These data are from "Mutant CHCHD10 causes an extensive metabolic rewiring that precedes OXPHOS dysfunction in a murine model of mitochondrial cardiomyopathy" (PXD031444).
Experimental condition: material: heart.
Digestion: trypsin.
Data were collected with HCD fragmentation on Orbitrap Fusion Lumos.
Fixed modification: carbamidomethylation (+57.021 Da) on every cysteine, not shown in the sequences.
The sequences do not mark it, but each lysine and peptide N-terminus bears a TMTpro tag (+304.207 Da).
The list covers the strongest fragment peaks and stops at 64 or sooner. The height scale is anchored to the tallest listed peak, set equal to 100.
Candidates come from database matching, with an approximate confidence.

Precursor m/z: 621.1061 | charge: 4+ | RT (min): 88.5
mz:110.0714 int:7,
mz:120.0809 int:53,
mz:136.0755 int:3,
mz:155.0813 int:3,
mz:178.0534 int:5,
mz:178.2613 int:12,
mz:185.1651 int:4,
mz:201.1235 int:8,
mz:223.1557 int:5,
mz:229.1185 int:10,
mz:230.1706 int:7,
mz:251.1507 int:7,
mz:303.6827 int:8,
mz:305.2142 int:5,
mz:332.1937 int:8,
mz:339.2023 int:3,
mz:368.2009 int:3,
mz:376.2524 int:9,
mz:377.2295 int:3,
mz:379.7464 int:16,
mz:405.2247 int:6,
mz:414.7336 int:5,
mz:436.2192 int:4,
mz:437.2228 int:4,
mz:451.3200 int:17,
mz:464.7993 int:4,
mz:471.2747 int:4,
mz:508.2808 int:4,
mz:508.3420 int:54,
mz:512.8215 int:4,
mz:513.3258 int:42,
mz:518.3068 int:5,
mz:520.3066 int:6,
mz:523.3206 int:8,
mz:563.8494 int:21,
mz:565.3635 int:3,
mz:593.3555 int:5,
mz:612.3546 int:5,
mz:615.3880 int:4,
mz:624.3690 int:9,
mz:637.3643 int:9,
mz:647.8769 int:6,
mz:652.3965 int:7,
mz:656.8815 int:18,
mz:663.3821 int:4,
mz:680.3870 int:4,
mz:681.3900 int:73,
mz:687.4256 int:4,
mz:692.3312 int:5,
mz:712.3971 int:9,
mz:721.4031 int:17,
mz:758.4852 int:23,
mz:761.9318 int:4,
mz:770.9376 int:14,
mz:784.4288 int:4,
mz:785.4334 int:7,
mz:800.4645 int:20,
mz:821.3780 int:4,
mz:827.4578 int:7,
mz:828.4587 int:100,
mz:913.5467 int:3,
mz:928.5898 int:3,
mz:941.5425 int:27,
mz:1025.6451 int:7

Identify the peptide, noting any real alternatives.
AFTGFIVEADTPGIHIGK [very high]

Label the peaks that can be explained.
y1 451.32; y2 508.34; y4 758.49; y4^2 379.75; y6 928.59; y6^2 464.80; y7 1025.65; y7^2 513.33; y8^2 563.85; y10^2 656.88; y11^2 721.40; y12^2 770.94; b1 376.25; b2 523.32; b3 624.37; b4 681.39; b5 828.46; b6 941.54; y9-H2O^2 612.35; y10-H2O^2 647.88; y11-H2O^2 712.40; y12-H2O^2 761.93; b4-H2O 663.38; a5 800.46; a6 913.55; internal PG 155.08; internal VE-CO 201.12; internal IH-CO 223.16; internal VE 229.12; internal IH 251.15; internal PGIH 405.22; internal PGIHI 518.31; imm(H) 110.07; imm(F) 120.08; whole tag 305.21